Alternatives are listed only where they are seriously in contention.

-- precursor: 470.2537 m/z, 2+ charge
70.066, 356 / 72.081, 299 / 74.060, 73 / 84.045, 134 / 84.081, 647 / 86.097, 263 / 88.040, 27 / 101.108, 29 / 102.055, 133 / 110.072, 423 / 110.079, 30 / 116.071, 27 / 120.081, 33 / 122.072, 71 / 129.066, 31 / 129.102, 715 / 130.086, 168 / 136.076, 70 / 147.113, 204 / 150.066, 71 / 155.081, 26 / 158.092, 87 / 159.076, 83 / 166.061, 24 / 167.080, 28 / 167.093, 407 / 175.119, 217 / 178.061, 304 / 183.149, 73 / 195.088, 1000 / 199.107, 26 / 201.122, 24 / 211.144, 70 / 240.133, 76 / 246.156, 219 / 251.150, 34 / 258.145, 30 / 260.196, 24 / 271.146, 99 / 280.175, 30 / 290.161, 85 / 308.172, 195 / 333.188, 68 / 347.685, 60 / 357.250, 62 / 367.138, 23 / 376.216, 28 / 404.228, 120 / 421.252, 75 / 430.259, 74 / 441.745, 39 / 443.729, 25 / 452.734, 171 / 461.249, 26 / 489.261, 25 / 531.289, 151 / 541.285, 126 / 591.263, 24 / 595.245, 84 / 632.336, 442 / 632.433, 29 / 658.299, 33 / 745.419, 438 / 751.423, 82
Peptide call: GHLTGVEAR - 99%
Mods: none; Chemical formula: C39H66N14O13; Calculated mass: 938.4934 Da; Precursor mass error: -0.6 ppm; Intensity explained: 53%; Bond coverage: 6 of 8; Source protein: ITSN (MEDL_66664, A0A8S3VCP9); Protein's organism: Mytilus edulis; Observed mass: 938.493 Da; Stretches of unproven order: G5-E7
Ion assignments:
72.081,imm. V
74.060,imm. T
84.045,imm. E-H2O
86.097,imm. L/I
102.055,imm. E
110.072,imm. H
158.092,y1-NH3
159.076,internal TG
167.093,a2
175.119,y1
195.088,b2
240.133,internal TGV-H2O
246.156,y2
251.150,internal HL
258.145,internal TGV
280.175,a3
290.161,b3-H2O
308.172,b3
441.745,y8^2
461.249,precursor-H2O^2
531.289,y5
632.336,y6
745.419,y7

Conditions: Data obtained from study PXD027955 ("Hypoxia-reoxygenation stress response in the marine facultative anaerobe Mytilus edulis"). Sample from Mytilus edulis. Sample conditions: material: digestive gland mitochondria; extract: phosphoprotein enrichment; treatment: normoxic control. Digested with trypsin. Note that the instrument was Q Exactive.